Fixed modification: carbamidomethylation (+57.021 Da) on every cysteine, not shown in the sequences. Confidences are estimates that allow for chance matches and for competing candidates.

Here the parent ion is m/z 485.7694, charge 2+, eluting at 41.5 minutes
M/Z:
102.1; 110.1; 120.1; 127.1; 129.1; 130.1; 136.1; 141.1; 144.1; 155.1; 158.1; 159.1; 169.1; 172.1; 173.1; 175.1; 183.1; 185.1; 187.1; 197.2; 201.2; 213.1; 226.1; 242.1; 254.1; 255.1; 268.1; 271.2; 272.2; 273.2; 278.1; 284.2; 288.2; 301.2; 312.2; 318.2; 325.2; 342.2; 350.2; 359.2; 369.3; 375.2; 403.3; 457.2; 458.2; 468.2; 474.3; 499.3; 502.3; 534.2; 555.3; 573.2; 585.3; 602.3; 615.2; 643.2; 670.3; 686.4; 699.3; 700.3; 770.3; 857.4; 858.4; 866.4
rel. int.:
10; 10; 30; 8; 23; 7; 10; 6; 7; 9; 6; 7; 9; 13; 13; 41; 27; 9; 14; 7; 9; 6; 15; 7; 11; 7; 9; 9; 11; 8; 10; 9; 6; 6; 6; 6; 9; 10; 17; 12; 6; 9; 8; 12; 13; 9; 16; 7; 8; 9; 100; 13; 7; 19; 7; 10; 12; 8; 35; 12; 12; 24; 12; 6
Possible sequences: {"LSAPQVAER": 0.50, "ISAPQVAER": 0.50}
The sequence fits with Ile and with Leu.
Ions assigned (top candidate): 175.1 y1, 699.3 y6, 183.1 b2-H2O, 857.4 y8, 602.3 y5, 350.2 y6^2+, 474.3 y4, 700.3 y6 13C, 457.2 y4-NH3, 858.4 y8 13C, 770.3 y7, 272.2 b3, 254.1 b3-H2O, 201.2 b2, 375.2 y3, 585.3 y5-NH3, 158.1 y1-NH3, 369.3 b4

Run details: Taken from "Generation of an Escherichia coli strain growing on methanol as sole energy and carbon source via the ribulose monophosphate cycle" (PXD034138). Taxon: Escherichia coli. Experimental condition: material: cells. The digest was prepared with trypsin. Instrument of acquisition: Orbitrap Fusion Lumos. Fragments were measured at unit resolution, so match them within 0.5 m/z.